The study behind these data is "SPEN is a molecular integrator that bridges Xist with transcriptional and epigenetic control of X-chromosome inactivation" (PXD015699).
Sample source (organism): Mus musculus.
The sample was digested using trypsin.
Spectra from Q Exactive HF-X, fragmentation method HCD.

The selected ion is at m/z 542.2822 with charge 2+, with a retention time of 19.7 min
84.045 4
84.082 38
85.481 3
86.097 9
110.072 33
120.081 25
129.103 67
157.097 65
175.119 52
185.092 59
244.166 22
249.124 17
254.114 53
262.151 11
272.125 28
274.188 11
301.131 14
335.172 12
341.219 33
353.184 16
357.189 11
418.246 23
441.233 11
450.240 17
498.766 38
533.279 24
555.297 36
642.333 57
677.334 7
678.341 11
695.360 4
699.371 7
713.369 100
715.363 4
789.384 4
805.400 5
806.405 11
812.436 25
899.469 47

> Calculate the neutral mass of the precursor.
1082.550 Da [(m/z − 1.00728) × 2].

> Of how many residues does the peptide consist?
11 residues.

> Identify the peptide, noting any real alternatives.
SPSVASHGVSR (99%)

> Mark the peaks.
713.369 y7; 157.097 a2; 185.092 b2; 642.333 y6; 254.114 b3-18; 175.119 y1; 899.469 y9; 498.766 y10^2; 555.297 y5; 110.072 H immonium; 272.125 b3; 812.436 y8; 533.279 precursor-18^2; 418.246 y4; 450.240 y9^2; 353.184 b4-18; 441.233 y9-18^2; 357.189 y7^2; 262.151 y2; 695.360 y7-18